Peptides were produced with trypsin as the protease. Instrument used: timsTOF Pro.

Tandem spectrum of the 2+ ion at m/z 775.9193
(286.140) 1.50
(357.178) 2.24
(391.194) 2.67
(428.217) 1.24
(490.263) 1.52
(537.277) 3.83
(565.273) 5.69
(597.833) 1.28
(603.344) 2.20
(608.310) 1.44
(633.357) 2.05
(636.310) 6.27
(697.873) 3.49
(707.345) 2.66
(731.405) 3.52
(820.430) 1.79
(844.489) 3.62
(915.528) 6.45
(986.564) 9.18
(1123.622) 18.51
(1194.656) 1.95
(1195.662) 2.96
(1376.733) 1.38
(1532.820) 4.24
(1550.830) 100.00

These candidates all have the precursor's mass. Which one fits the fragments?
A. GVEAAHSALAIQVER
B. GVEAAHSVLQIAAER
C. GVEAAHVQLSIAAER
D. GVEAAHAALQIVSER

GVEAAHAALQIVSER, choice D. The b and y ions that match come to 11 for A, 11 for B, 11 for C and 19 for D.

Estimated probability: 99%
Marked peaks:
ion	m/z
b3	286.140
b4	357.178
y3	391.194
b5	428.217
y4	490.263
a6	537.277
b6	565.273
y11^2	597.833
y5	603.344
y12^2	633.357
b7	636.310
y13^2	697.873
b8	707.345
y6	731.405
b9	820.430
y7	844.489
y8	915.528
y9	986.564
y10	1123.622
y11	1194.656
precursor	1550.830